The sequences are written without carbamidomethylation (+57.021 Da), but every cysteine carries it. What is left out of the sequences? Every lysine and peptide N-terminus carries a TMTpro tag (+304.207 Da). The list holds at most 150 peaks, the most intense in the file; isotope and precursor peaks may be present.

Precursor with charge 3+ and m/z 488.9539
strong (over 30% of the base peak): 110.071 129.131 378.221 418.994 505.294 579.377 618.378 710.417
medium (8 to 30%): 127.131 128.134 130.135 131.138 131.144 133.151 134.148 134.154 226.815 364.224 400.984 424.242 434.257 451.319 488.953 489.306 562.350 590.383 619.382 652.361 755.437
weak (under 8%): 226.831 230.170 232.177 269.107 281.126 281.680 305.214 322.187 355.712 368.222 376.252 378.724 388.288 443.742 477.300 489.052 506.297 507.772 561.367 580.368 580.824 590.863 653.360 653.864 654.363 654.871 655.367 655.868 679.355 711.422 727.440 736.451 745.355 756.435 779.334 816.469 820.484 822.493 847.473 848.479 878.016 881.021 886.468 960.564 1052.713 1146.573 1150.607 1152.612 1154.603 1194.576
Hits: {"EALHMQK": 0.99}
Calculated mass: 1463.8416 Da | Intensity explained: 76% | Backbone bonds with an ion: 6 of 6 | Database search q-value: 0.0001 | Protein's organism: Bdellovibrio bacteriovorus | Observed mass: 1463.840 Da | Stretches of unproven order: none
What each peak is: 110.071: imm(H); 127.131: reporter; 128.134: reporter; 129.131: reporter; 130.135: reporter; 131.138: reporter; 131.144: reporter; 133.151: reporter; 134.148: reporter; 134.154: reporter; 269.107: internal-HM; 281.680: y2-NH3 2+; 305.214: tag ion; 322.187: internal-ALH; 355.712: y3 2+; 378.221: b4 2+; 378.724: b4 2+ isotope; 424.242: y4 2+; 434.257: b1; 443.742: b5 2+; 451.319: y1; 477.300: a2; 488.953: prec 3+; 505.294: b2; 506.297: b2 isotope; 507.772: b6 2+; 561.367: y2-H2O; 562.350: y2-NH3; 579.377: y2; 590.383: a3; 618.378: b3; 619.382: b3 isotope; 710.417: y3; 711.422: y3 isotope; 727.440: a4; 755.437: b4; 756.435: b4 isotope; 847.473: y4; 848.479: y4 isotope; 886.468: b5; 960.564: y5

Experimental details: The sample is from Bdellovibrio bacteriovorus HD100. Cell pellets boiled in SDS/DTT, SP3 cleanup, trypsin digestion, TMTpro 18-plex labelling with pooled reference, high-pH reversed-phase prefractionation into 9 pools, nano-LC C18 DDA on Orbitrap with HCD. The proteins were cleaved with trypsin. The mass spectrometer used for acquisition was Orbitrap Fusion Lumos.